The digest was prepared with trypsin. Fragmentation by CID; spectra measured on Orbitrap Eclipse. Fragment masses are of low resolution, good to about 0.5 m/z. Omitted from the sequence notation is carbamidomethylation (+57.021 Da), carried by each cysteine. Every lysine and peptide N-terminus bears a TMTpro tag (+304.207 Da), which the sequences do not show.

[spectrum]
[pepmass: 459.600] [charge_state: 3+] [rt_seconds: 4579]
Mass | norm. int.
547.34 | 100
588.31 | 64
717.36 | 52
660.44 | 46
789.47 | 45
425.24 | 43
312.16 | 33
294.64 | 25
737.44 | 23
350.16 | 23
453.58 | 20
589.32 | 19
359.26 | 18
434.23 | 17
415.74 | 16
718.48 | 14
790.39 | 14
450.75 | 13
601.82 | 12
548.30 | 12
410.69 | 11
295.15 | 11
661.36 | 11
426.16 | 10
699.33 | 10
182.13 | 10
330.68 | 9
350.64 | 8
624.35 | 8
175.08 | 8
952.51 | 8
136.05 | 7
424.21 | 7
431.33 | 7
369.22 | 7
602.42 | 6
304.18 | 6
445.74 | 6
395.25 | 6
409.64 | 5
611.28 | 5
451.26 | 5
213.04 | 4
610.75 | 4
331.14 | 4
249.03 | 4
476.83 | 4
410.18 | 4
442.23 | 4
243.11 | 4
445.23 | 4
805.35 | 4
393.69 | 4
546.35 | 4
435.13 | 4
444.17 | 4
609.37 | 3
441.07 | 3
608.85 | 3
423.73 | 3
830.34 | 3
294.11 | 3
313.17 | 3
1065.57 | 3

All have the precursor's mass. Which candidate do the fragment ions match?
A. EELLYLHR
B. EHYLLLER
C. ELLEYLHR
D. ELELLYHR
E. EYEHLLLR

C, peptide ELLEYLHR. Match counts for b and y ions: 11 for A, 5 for B, 17 for C, 11 for D and 3 for E.

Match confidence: firm, 99%
Assigned peaks: 136.05: immonium Y; 175.08: y1; 294.11: y2-18; 294.64: y4^2; 312.16: y2; 330.68: b3^2; 350.16: y5-18^2; 359.26: y5^2; 395.25: b4^2; 415.74: y6^2; 425.24: y3; 426.16: y3 13C; 434.23: b1; 435.13: b1 13C; 453.58: prec-18^3; 476.83: b5^2; 547.34: b2; 548.30: b2 13C; 588.31: y4; 589.32: y4 13C; 601.82: b7^2; 660.44: b3; 661.36: b3 13C; 699.33: y5-18; 717.36: y5; 718.48: y5 13C; 789.47: b4; 790.39: b4 13C; 830.34: y6; 952.51: b5; 1065.57: b6